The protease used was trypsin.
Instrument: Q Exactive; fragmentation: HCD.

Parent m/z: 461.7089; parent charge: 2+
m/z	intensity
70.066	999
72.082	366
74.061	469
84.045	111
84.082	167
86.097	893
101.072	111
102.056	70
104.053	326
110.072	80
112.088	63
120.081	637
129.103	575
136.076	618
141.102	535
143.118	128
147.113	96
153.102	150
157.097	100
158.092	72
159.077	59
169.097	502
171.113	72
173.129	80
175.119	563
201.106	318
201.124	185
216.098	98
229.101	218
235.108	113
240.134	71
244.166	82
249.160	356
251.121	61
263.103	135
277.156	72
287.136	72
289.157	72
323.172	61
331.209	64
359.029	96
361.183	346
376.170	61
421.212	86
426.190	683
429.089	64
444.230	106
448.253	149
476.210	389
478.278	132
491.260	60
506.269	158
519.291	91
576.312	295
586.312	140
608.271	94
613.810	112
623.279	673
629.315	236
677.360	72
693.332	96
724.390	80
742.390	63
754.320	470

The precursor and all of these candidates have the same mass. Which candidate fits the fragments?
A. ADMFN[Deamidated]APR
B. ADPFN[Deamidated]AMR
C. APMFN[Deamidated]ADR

Answer: C
b and y ions matched to peaks: 2 for A, 2 for B and 7 for C.

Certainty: 0.99
Ion assignments: [(70.07, "immonium P"), (104.05, "immonium M"), (112.09, "immonium R-17"), (120.08, "immonium F"), (141.10, "a2"), (158.09, "y1-17"), (169.10, "b2"), (175.12, "y1"), (201.11, "internal PM-28"), (229.10, "internal PM"), (235.11, "internal FN[Deamidated]-28"), (263.10, "internal FN[Deamidated]"), (361.18, "y3"), (376.17, "internal PMF"), (426.19, "y7(2+)"), (476.21, "y4"), (623.28, "y5"), (754.32, "y6")]